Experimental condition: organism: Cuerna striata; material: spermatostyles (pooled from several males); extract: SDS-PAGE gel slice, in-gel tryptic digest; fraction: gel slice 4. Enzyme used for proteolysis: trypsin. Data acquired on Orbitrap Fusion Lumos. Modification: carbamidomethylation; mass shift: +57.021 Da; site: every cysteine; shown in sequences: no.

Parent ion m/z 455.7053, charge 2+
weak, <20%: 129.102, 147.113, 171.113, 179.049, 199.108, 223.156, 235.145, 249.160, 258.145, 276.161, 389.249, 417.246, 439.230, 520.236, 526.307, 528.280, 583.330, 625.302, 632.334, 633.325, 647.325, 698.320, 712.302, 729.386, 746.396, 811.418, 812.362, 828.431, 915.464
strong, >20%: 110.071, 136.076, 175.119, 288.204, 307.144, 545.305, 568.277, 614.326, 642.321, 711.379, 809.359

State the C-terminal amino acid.
Arginine, R.

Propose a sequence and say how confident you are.
TPS(ph)QELR
Confidence: 0.98

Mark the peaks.
175.119: y1, 288.204: y2, 417.246: y3, 545.305: y4, 712.302: y5, 809.359: y6, 199.108: b2, 528.280: y4-NH3, 614.326: y5-H3PO4, 711.379: y6-H3PO4, 171.113: a2

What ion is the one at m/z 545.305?
The peak at m/z 545.305 is the ion y4, which here means the last 4 residues (QELR), charge 1+.

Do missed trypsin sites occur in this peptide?
Zero.

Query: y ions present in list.
y1, y2, y3, y4, y5 and y6.

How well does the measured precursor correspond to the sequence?
The m/z calculates to 455.7051, so the error is +0.4 ppm.